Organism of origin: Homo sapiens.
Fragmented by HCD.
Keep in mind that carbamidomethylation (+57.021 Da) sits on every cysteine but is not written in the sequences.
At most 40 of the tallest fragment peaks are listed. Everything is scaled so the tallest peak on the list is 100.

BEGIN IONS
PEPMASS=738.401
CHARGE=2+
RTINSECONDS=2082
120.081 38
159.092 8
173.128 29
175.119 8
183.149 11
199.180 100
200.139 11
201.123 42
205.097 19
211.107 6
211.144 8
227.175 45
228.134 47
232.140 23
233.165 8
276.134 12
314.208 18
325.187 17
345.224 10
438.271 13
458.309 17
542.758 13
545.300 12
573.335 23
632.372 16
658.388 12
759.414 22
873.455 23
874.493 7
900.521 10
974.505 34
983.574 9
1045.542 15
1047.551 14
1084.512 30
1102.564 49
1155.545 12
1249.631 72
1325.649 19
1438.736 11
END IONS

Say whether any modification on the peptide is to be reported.
Nope.

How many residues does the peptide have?
Residues: 13.

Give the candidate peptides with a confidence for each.
LIFGATNWDLIGR
Match confidence: 0.99

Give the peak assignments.
immonium F	120.081
immonium W	159.092
y1	175.119
a2	199.180
int. FG	205.097
b2	227.175
y2	232.140
int. FGA	276.134
y3	345.224
y4	458.309
y5	573.335
y6	759.414
y7	873.455
y8	974.505
y9	1045.542
y10	1102.564
y11	1249.631

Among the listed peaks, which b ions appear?
b2.

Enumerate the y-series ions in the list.
y1, y2, y3, y4, y5, y6, y7, y8, y9, y10 and y11.